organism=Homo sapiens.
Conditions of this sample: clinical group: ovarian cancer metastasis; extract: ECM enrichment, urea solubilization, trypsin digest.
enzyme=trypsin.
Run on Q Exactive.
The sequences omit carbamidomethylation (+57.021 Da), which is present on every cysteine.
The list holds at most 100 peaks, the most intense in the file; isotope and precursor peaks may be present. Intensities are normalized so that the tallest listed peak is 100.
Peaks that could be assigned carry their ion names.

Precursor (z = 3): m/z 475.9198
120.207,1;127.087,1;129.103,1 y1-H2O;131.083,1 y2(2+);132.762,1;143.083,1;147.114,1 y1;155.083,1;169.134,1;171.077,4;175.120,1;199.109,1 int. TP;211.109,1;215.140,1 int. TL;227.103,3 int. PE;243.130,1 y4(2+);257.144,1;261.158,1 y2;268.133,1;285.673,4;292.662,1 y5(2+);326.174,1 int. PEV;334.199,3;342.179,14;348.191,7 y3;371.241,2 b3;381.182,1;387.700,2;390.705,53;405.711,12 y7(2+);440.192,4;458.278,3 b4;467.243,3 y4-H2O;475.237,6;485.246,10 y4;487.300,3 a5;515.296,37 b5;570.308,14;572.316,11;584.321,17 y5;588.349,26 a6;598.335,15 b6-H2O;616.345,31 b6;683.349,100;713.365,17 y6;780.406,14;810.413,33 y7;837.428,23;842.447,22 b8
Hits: {"RTLSGTPEVHSNK": "confident"}
Chemical formula: C59H100N20O21 | Precursor error: +0.3 ppm | Matched intensity: 49% | Organism: Homo sapiens | Termini: one end was not made by the enzyme | Residues the ladder does not order: R1-L3